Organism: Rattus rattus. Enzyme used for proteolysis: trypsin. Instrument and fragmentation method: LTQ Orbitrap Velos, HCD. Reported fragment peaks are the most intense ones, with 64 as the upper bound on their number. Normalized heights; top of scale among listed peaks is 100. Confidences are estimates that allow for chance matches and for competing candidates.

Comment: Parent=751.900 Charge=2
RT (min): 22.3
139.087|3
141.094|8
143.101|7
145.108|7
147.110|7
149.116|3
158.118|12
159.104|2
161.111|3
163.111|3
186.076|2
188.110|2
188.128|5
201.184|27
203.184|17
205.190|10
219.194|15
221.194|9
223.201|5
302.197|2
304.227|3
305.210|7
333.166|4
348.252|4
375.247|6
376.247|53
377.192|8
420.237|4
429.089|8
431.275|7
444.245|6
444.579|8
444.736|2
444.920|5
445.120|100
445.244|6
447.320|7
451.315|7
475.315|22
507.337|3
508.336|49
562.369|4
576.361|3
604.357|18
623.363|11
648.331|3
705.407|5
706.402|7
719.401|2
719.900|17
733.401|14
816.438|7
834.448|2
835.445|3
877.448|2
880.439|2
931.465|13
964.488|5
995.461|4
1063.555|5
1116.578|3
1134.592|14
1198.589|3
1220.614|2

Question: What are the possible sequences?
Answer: [+304.2054]-AVEEM[+15.9949]N[+0.9840]GK[+304.2054]
How sure: near certain

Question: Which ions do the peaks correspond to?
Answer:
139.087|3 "?"
141.094|8 "?"
143.101|7 "?"
145.108|7 "?"
147.110|7 "?"
149.116|3 "?"
158.118|12 "?"
159.104|2 "?"
161.111|3 "?"
163.111|3 "?"
186.076|2 "?"
188.110|2 "?"
188.128|5 "?"
201.184|27 "?"
203.184|17 "?"
205.190|10 "?"
219.194|15 "?"
221.194|9 "?"
223.201|5 "?"
302.197|2 "?"
304.227|3 "?"
305.210|7 "tag ion"
333.166|4 "?"
348.252|4 "a(1)"
375.247|6 "?"
376.247|53 "b(1)"
377.192|8 "y(4)-NH3++"
420.237|4 "?"
429.089|8 "?"
431.275|7 "?"
444.245|6 "?"
444.579|8 "?"
444.736|2 "?"
444.920|5 "?"
445.120|100 "?"
445.244|6 "?"
447.320|7 "a(2)"
451.315|7 "y(1)"
475.315|22 "b(2)"
507.337|3 "?"
508.336|49 "y(2)"
562.369|4 "?"
576.361|3 "a(3)"
604.357|18 "b(3)"
623.363|11 "y(3)"
648.331|3 "?"
705.407|5 "a(4)"
706.402|7 "y(4)-CH4SO"
719.401|2 "?"
719.900|17 "prec-CH4SO++"
733.401|14 "b(4)"
816.438|7 "b(5)-CH4SO"
834.448|2 "?"
835.445|3 "y(5)-CH4SO"
877.448|2 "?"
880.439|2 "b(5)"
931.465|13 "b(6)-CH4SO"
964.488|5 "y(6)-CH4SO"
995.461|4 "b(6)"
1063.555|5 "y(7)-CH4SO"
1116.578|3 "?"
1134.592|14 "?"
1198.589|3 "?"
1220.614|2 "?"

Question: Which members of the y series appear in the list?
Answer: y1, y2 and y3.

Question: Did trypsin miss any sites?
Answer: None were missed.